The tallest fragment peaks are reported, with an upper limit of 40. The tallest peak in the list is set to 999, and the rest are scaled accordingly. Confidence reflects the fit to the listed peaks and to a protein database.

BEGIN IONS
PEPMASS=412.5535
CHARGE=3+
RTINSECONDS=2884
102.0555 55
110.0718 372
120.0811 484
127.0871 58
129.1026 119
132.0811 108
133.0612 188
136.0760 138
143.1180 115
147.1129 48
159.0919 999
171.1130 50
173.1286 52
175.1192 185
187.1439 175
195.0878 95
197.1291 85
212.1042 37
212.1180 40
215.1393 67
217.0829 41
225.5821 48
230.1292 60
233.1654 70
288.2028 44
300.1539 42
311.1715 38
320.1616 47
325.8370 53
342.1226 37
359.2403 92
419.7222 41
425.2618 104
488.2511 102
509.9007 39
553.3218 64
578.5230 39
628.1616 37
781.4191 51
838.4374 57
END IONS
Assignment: FLHGPMQHLR
How sure: very strong
Modifications: none
Molecular formula: C56H86N18O12S
Explained intensity: 36%
Cleavages seen: 7 of 9
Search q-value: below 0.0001
Peak labels: y1 (175.1192); y2 (288.2028); y3 (425.2618); y4 (553.3218); y6 (781.4191); y7 (838.4374); y7++ (419.7222); y8++ (488.2511); y8+++ (325.8370); a2 (233.1654); Imm-H (110.0718); Imm-F (120.0811)

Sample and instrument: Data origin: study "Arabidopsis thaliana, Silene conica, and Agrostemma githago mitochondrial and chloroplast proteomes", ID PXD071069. Conditions of this sample: organism: Arabidopsis thaliana; strain: Col-0; material: purified chloroplasts from rosette leaves; time: about 9 weeks after sowing; medium: potting mix, short day (10 h light); extract: PreOmics iST lysis, S-trap tryptic digest. Digestion was done with trypsin. Fragmentation was carried out by HCD, with Q Exactive HF as the instrument.